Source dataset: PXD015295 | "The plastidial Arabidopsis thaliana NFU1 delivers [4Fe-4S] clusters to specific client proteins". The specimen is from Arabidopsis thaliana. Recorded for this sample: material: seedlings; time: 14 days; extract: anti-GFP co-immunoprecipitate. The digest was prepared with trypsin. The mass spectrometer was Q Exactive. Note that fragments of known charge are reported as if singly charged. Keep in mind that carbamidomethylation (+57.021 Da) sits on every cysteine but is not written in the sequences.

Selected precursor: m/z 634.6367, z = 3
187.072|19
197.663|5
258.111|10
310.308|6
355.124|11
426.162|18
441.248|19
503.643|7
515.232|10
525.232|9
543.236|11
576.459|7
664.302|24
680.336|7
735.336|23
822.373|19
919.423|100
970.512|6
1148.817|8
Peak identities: b2 at 187.072, GEA internal at 258.111, b4-H2O at 355.124, b5-H2O at 426.162, KPSQ internal at 441.248, b6-H2O at 525.232, y6 at 664.302, y13²⁺ at 680.336, y7 at 735.336, y8 at 822.373, y9 at 919.423
Proposed peptides:
* EGGEAVKPSQPSANSSNSR (confidence 90%)
Formula: C75H124N26O32 | Matched intensity: 81% | Cleavages seen: 6 of 18 | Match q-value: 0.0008 | Precursor neutral mass: 1900.888 Da